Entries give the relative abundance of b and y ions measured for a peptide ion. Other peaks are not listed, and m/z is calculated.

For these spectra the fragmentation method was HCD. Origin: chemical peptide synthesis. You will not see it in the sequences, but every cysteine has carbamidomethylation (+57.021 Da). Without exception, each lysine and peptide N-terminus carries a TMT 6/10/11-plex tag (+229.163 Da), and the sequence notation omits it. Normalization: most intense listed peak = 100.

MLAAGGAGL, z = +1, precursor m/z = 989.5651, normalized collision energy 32
(361.211 77) [b1+]
(474.295 75) [b2+]
(545.332 100) [b3+]
(616.369 56) [b4+]
(673.390 37) [b5+]
(730.412 42) [b6+]
(801.449 72) [b7+]
(858.471 34) [b8+]

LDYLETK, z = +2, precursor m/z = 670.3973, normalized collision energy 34
(343.254 32) [b1+]
(376.276 27) [y1+]
(458.281 100) [b2+]
(477.323 44) [y2+]
(606.366 32) [y3+]
(621.345 28) [b3+]
(719.450 25) [y4+]
(734.429 22) [b4+]
(863.471 33) [b5+]
(882.513 61) [y5+]
(964.519 10) [b6+]
(997.540 41) [y6+]

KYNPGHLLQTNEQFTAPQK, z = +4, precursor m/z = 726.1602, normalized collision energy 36
(301.197 34) [y3++]
(336.716 3) [y4++]
(376.276 24) [y1+]
(385.894 6) [b6+++]
(423.589 7) [b7+++]
(432.771 5) [b3++]
(461.283 5) [b8+++]
(503.970 10) [b9+++]
(504.334 15) [y2+]
(509.808 8) [b5++]
(537.652 4) [b10+++]
(575.666 11) [b11+++]
(578.337 40) [b6++]
(587.428 2) [b1+]
(601.387 100) [y3+]
(618.681 31) [b12+++]
(634.879 35) [b7++]
(661.367 13) [b13+++]
(672.424 19) [y4+]
(691.421 29) [b8++]
(710.390 5) [b14+++]
(755.451 24) [b9++]
(773.472 16) [y5+]
(805.975 6) [b10++]
(862.996 10) [b11++]
(864.534 9) [b3+]
(920.540 9) [y6+]
(927.517 18) [b12++]
(991.547 11) [b13++]
(1018.609 3) [b5+]
(1048.599 2) [y7+]
(1065.081 1) [b14++]
(1155.667 3) [b6+]
(1268.752 2) [b7+]
(1381.836 2) [b8+]

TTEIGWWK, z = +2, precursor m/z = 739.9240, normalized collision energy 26
(331.218 33) [b1+]
(376.276 67) [y1+]
(561.308 67) [b3+]
(562.355 67) [y2+]
(674.392 67) [b4+]
(805.456 100) [y4+]
(917.493 33) [b6+]
(918.540 33) [y5+]

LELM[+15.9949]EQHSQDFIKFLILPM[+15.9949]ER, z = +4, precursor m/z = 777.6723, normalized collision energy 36
(175.119 71) [y1+]
(274.628 4) [y4++]
(304.162 12) [y2+]
(343.254 25) [b1+]
(472.297 58) [b2+]
(517.789 25) [y8++]
(548.250 46) [y4+]
(563.792 62) [b7++]
(585.381 92) [b3+]
(607.308 42) [b8++]
(661.334 33) [y5+]
(671.337 17) [b9++]
(692.040 33) [b13+++]
(696.418 29) [y9++]
(707.057 29) [y15+++]
(728.851 50) [b10++]
(732.416 50) [b4+]
(741.062 25) [b14+++]
(749.743 4) [y16+++]
(774.418 42) [y6+]
(778.757 38) [b15+++]
(802.385 17) [b11++]
(816.452 29) [b16+++]
(826.494 54) [y11++]
(854.146 12) [b17+++]
(861.459 62) [b5+]
(879.464 4) [y19+++]
(884.007 29) [y12++]
(887.502 17) [y7+]
(935.509 4) [b19+++]
(948.037 46) [y13++]
(978.523 4) [b20+++]
(989.518 67) [b6+]
(991.553 100) [y14++]
(1034.570 21) [y8+]
(1060.082 25) [y15++]

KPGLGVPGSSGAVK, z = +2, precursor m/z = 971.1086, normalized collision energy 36
(376.276 35) [y1+]
(466.274 1) [y8++]
(475.344 12) [y2+]
(546.381 4) [y3+]
(587.428 100) [b1+]
(603.403 7) [y4+]
(626.395 1) [b9++]
(677.898 3) [y13++]
(690.435 7) [y5+]
(698.422 3) [b11++]
(733.940 3) [b12++]
(741.502 4) [b3+]
(777.467 5) [y6+]
(783.474 1) [b13++]
(834.488 4) [y7+]
(854.586 9) [b4+]
(911.608 18) [b5+]
(931.541 87) [y8+]
(1010.676 30) [b6+]
(1030.609 3) [y9+]
(1087.631 11) [y10+]
(1200.715 5) [y11+]
(1251.782 2) [b9+]
(1257.736 3) [y12+]
(1338.815 1) [b10+]
(1354.789 57) [y13+]
(1395.836 2) [b11+]
(1466.873 4) [b12+]
(1565.942 4) [b13+]

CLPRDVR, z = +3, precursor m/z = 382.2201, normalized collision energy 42
(175.119 49) [y1+]
(195.111 2) [y3++]
(274.187 100) [y2+]
(321.688 4) [y5++]
(378.230 2) [y6++]
(378.723 4) [b4++]
(389.214 10) [y3+]
(390.201 63) [b1+]
(436.237 12) [b5++]
(503.285 13) [b2+]
(600.338 2) [b3+]
(642.368 4) [y5+]

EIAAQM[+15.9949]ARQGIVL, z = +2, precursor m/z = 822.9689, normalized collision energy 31
(132.102 2) [y1+]
(231.170 11) [y2+]
(359.213 100) [b1+]
(472.297 59) [b2+]
(543.334 42) [b3+]
(558.805 11) [b8++]
(614.371 34) [b4+]
(651.345 6) [b10++]
(685.436 9) [y6+]
(707.887 22) [b11++]
(742.430 41) [b5+]
(756.473 23) [y7+]
(757.422 47) [b12++]
(889.465 7) [b6+]
(903.508 4) [y8+]
(960.502 4) [b7+]
(1031.567 5) [y9+]
(1102.604 10) [y10+]
(1173.641 14) [y11+]
(1286.725 13) [y12+]

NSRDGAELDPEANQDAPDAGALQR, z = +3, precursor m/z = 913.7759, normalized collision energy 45
(175.119 42) [y1+]
(294.177 9) [b3++]
(303.178 34) [y2+]
(344.213 15) [b1+]
(351.690 44) [b4++]
(415.720 4) [b6++]
(416.262 6) [y3+]
(431.245 9) [b2+]
(480.241 35) [b7++]
(487.299 2) [y4+]
(536.783 8) [b8++]
(544.320 14) [y5+]
(587.346 8) [b3+]
(594.296 80) [b9++]
(615.357 100) [y6+]
(642.823 2) [b10++]
(702.373 13) [b4+]
(707.344 7) [b11++]
(730.384 15) [y7+]
(799.884 3) [b13++]
(827.437 27) [y8+]
(830.432 2) [b6+]
(898.474 36) [y9+]
(959.474 21) [b7+]
(1013.501 10) [y10+]
(1072.558 5) [b8+]
(1141.560 2) [y11+]
(1187.585 36) [b9+]
(1326.640 3) [y13+]